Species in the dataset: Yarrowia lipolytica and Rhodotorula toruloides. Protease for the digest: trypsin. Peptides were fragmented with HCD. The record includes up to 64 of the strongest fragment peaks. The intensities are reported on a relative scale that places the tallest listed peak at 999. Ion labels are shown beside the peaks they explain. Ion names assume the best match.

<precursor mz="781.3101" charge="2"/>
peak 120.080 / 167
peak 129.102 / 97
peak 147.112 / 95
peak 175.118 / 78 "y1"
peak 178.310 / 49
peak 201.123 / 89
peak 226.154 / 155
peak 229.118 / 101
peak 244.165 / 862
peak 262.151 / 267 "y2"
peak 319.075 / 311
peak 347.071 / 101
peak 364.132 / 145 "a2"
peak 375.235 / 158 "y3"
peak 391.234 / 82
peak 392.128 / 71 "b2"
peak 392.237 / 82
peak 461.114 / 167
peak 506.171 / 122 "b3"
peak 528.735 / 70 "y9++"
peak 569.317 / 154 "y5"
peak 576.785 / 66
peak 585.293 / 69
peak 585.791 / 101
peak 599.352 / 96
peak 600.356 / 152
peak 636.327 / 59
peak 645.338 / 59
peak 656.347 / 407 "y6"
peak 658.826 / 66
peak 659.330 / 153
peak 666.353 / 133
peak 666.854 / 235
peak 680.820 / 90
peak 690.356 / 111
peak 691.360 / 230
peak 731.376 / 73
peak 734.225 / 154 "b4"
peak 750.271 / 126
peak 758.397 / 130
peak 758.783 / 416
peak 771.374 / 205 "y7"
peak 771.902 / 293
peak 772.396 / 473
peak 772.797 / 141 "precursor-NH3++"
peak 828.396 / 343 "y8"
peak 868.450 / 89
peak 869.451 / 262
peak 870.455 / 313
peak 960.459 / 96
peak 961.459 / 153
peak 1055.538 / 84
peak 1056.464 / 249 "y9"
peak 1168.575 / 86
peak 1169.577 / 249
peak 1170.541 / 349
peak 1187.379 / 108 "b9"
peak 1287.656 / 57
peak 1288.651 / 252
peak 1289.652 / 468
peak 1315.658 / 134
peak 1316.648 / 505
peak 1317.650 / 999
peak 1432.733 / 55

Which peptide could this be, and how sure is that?
C[Nethylmaleimide]YNC[Nethylmaleimide]GDSGHISR (confidence 99%)

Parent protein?
Cellular nucleic acid-binding protein (Rt10032_c18g6034, A0A511KNS6, Rhodotorula toruloides), residues 154 to 165; number of other genes with the same peptide: 3.

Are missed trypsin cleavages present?
It has none.